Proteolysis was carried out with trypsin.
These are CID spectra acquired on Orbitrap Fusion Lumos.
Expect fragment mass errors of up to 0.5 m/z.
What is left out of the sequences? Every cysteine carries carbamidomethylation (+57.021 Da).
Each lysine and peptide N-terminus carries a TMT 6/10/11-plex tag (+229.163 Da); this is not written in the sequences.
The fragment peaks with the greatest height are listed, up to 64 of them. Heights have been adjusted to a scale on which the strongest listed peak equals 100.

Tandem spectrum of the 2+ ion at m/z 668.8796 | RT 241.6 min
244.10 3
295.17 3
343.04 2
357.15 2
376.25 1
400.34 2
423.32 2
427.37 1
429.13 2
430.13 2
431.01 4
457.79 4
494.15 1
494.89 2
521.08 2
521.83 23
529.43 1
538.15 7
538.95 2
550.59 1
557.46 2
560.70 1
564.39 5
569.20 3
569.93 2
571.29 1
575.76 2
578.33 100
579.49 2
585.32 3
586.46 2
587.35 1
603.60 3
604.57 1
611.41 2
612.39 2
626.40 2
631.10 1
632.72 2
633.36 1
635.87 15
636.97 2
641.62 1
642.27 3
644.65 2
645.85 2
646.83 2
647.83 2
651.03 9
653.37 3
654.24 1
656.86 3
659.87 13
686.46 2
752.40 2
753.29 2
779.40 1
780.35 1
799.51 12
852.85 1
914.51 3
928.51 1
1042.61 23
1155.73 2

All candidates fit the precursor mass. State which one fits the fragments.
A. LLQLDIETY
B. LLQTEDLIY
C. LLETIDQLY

LLETIDQLY, option C. Matched fragment ions of the b and y series: 3 for A, 5 for B and 12 for C.

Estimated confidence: 99%
Peak assignments:
m/z 1042.61: b7
m/z 659.87: precursor-H2O++
m/z 799.51: b5
m/z 538.15: y4
m/z 585.32: b3
m/z 914.51: b6
m/z 295.17: y2
m/z 752.40: y6
m/z 557.46: a3
m/z 538.95: y4 isotope